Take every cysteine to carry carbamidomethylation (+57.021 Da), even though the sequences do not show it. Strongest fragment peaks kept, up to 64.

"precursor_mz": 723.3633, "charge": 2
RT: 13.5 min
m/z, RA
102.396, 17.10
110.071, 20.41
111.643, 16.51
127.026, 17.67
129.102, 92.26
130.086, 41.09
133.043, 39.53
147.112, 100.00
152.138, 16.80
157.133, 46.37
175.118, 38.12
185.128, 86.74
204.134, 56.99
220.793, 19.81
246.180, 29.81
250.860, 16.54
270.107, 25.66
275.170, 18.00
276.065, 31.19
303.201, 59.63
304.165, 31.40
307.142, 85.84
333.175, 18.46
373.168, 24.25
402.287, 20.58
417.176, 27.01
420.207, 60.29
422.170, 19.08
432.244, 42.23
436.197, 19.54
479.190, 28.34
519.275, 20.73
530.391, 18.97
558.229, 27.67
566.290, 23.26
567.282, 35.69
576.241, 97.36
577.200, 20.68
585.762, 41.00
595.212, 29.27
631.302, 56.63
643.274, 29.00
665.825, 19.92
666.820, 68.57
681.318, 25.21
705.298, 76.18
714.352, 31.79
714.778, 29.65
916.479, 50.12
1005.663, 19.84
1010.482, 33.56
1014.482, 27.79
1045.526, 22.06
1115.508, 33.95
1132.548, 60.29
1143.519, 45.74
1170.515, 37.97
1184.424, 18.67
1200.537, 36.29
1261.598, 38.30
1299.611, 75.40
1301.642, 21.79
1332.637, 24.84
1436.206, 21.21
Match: LAESEAQREEGVK
Probability correct: 99%
Not ruled out: none
Mods: none
Molecular formula: C59H100N18O24
Theoretical neutral mass: 1444.7158 Da
Intensity explained: 43%
Backbone bonds with an ion: 9 of 12
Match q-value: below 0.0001
Measured neutral mass: 1444.712 Da
Residues the ladder does not order: A6-E9
Fragment matches:
y1-18	129.102
y1-17	130.086
y1	147.112
a2	157.133
b2	185.128
y2	246.180
y3	303.201
y4	432.244
y11^2	631.302
y12^2	666.820
p-18^2	714.352
y8	916.479
b9	1014.482
y9	1045.526
y10	1132.548
b10	1143.519
b11	1200.537
y11	1261.598
b12	1299.611
y12	1332.637

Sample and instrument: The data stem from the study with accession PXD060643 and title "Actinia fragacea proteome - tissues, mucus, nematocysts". Source organism: Actinia fragacea. The digesting enzyme was trypsin. Note that the instrument was Q Exactive HF.